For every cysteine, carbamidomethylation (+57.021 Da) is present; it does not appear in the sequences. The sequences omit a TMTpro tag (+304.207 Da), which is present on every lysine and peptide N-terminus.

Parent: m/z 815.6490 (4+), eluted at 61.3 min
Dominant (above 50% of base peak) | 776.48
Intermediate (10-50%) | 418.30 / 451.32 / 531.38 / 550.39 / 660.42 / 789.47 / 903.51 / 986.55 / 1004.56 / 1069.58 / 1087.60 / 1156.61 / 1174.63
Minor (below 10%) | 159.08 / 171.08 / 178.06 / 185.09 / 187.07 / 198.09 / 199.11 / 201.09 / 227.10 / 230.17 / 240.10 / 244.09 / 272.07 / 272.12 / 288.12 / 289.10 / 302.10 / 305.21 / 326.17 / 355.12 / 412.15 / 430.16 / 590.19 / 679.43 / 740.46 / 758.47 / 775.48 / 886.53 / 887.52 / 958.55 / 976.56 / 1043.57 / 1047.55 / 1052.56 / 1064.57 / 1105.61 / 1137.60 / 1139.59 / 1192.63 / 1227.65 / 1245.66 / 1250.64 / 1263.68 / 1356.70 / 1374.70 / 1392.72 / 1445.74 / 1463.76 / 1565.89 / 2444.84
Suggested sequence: ILEENTTSAEASSEQDGECQPEVK 99%
Molecular formula: C122[13C]14H221N31[15N]4O54S
Calculated monoisotopic mass: 3258.5695 Da
Precursor error: -0.8 ppm
Matched intensity: 83%
Protein: non-specific serine/threonine protein kinase (Srpk2, A0A8I6GM61)
Location: 465-488
Labelled peaks: y4+ 776.48 | y1+ 451.32 | b6+ 1004.56 | b4+ 789.47 | y2+ 550.39 | b3+ 660.42 | b7-H2O+ 1087.60 | b5+ 903.51 | b6-H2O+ 986.55 | b8-H2O+ 1174.63 | b2+ 531.38 | b1+ 418.30 | y3+ 679.43 | b9-H2O+ 1245.66 | PE internal 227.10 | b7+ 1105.61 | CQ internal 289.10 | y5-NH3+ 887.52 | b10+ 1392.72 | y6+ 1064.57 | b8+ 1192.63 | y5-H2O+ 886.53 | PE-CO internal 199.11 | y6-NH3+ 1047.55 | b10-H2O+ 1374.70 | b11+ 1463.76 | SAE internal 288.12 | AE internal 201.09 | b9+ 1263.68 | SA internal 159.08 | EN internal 244.09 | y4-H2O+ 758.47 | a6+ 976.56 | y8+ 1250.64 | EQDG internal 430.16 | GE internal 187.07 | whole tag 305.21 | DGE internal 302.10 | b11-H2O+ 1445.74 | AEA internal 272.12 | PEV internal 326.17

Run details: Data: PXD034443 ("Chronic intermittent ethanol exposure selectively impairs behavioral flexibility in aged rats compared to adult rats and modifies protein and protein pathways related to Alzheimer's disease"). Sampled organism(s): Rattus norvegicus. The sample: material: hippocampus; time: aged (70 weeks old at start); tmt mix: ethanol gavage and water gavage rats; fraction: 10. The digest was prepared with trypsin. Instrument | Q Exactive HF.